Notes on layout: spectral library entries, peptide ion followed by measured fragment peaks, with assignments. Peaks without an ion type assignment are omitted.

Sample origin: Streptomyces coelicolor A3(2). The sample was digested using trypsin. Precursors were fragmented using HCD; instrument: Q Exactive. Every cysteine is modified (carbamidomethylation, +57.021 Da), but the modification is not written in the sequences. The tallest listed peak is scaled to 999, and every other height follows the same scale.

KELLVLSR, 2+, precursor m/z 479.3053
101.107, 96 (a(1))
102.055, 58 (imm. E)
112.086, 48 (imm. R-NH3)
158.091, 269 (y(1)-NH3)
173.127, 36 (internal LS-CO)
175.118, 517 (y(1))
183.111, 48 (internal LS-H2O)
185.164, 171 (internal LV-CO)
199.179, 234 (internal LL-CO)
201.122, 377 (internal LS)
213.159, 220 (internal LV)
215.137, 242 (internal EL-CO)
227.174, 309 (internal LL)
240.132, 283 (b(2)-H2O)
241.116, 136 (b(2)-NH3)
243.132, 217 (internal EL)
245.122, 277 (y(2)-NH3)
258.141, 212 (b(2))
262.148, 117 (y(2))
326.241, 163 (internal LLV)
338.204, 35 (internal ELL-H2O)
353.216, 94 (b(3)-H2O)
354.201, 33 (b(3)-NH3)
356.215, 159 (internal ELL)
358.206, 183 (y(3)-NH3)
375.233, 204 (y(3))
456.290, 38 (y(4)-H2O)
457.273, 43 (y(4)-NH3)
474.300, 400 (y(4))
587.381, 492 (y(5))
682.457, 44 (y(6)-H2O)
700.466, 999 (y(6))
811.497, 129 (y(7)-H2O)
829.506, 774 (y(7))
Reliability: 0.99

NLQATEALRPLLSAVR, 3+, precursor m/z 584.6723
101.071, 237 (imm. Q)
102.055, 77 (imm. E)
112.087, 123 (imm. R-NH3)
145.096, 132 (internal AT-CO)
155.081, 138 (internal AT-H2O)
158.092, 153 (y(1)-NH3)
172.107, 40 (internal QA-CO)
173.092, 36 (internal AT)
175.118, 473 (y(1))
183.111, 465 (internal LS-H2O)
183.148, 69 (internal PL-CO)
185.128, 42 (internal AL)
200.103, 49 (internal QA)
200.138, 999 (a(2))
201.123, 118 (internal LS)
211.143, 140 (internal PL)
228.132, 266 (b(2))
231.097, 65 (internal TE)
257.159, 58 (y(2)-NH3)
339.162, 57 (b(3)-NH3)
356.189, 124 (b(3))
512.837, 54 (y(9) 2+)
548.347, 340 (y(10) 2+)
612.873, 182 (y(11) 2+)
663.395, 316 (y(12) 2+)
689.903, 56 (y(13)-H2O 2+)
690.410, 68 (y(13)-NH3 2+)
698.912, 754 (y(13) 2+)
753.934, 119 (y(14)-H2O 2+)
754.434, 426 (y(14)-NH3 2+)
755.471, 569 (y(7))
762.938, 814 (y(14) 2+)
763.440, 940 (y(14) 2+ 13C)
894.542, 78 (y(8)-NH3)
1007.635, 47 (y(9)-NH3)
1078.655, 66 (y(10)-NH3)
Reliability: 0.99

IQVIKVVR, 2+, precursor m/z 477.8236
158.091, 96 (y(1)-NH3)
175.118, 434 (y(1))
225.122, 202 (b(2)-NH3)
242.148, 555 (b(2))
274.185, 124 (y(2))
341.215, 112 (b(3))
373.253, 193 (y(3))
440.319, 104 (internal VIKV)
501.347, 493 (y(4))
614.429, 667 (y(5))
713.496, 999 (y(6))
841.552, 170 (y(7))
Reliability: 0.99

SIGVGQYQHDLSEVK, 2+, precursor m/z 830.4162
110.071, 88 (imm. H)
129.101, 884 (y(1)-H2O)
130.085, 240 (y(1)-NH3)
147.112, 309 (y(1))
157.095, 83 (internal GV)
173.127, 999 (a(2))
183.111, 74 (b(2)-H2O)
186.086, 86 (internal GQ)
201.122, 575 (b(2))
246.180, 242 (y(2))
253.090, 73 (internal HD)
258.143, 380 (b(3))
357.210, 86 (b(4))
575.331, 88 (y(5))
827.417, 105 (y(7))
1118.542, 76 (y(9))
Reliability: 0.99